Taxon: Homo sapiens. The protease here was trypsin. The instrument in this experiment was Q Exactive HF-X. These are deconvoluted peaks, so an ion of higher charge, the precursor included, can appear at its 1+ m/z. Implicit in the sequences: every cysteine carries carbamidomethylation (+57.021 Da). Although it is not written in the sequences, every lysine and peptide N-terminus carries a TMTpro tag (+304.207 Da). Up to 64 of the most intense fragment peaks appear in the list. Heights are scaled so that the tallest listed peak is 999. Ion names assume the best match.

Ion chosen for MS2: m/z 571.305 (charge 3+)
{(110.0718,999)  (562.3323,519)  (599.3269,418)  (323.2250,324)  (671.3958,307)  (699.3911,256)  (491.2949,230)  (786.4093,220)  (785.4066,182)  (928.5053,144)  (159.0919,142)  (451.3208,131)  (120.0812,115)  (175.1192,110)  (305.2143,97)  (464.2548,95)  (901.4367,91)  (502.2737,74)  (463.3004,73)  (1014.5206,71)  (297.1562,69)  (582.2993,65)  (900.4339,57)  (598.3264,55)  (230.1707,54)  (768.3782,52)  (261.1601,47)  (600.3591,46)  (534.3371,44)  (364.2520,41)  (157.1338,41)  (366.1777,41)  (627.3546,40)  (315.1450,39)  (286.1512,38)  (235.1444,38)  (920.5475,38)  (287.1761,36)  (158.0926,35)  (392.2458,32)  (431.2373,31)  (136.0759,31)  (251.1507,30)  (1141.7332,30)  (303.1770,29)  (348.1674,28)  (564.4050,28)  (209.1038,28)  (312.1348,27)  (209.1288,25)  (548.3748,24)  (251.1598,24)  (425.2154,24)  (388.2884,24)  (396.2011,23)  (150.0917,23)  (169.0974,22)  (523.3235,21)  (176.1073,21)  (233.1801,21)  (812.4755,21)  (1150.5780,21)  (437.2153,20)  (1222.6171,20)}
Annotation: {"175.1192": "y1", "303.1770": "y2", "431.2373": "y3", "502.2737": "y4", "599.3269": "y5", "785.4066": "y6", "900.4339": "y7", "1150.5780": "y9", "491.2949": "b1", "562.3323": "b2", "699.3911": "b3", "812.4755": "b4", "464.2548": "b5 2+", "158.0926": "y1-NH3", "286.1512": "y2-NH3", "582.2993": "y5-NH3", "768.3782": "y6-NH3", "463.3004": "a1", "534.3371": "a2", "671.3958": "a3", "169.0974": "int(PA)", "209.1038": "int(AH)", "251.1507": "int(HL)", "297.1562": "int(PAQ)", "366.1777": "int(HLD)", "425.2154": "int(PAQQ)", "437.2153": "int(AHLD)", "110.0718": "immonium H", "159.0919": "immonium W", "305.2143": "intact tag"}
Hits:
  WAHLDWPAQQR	99%
Modified residues: only the fixed ones
Chemical formula: C73[13C]7H115N21[15N]2O19
Theoretical neutral mass: 1710.8915 Da
Share of listed intensity explained: 68%
Bond coverage: 10 of 10
Species: Homo sapiens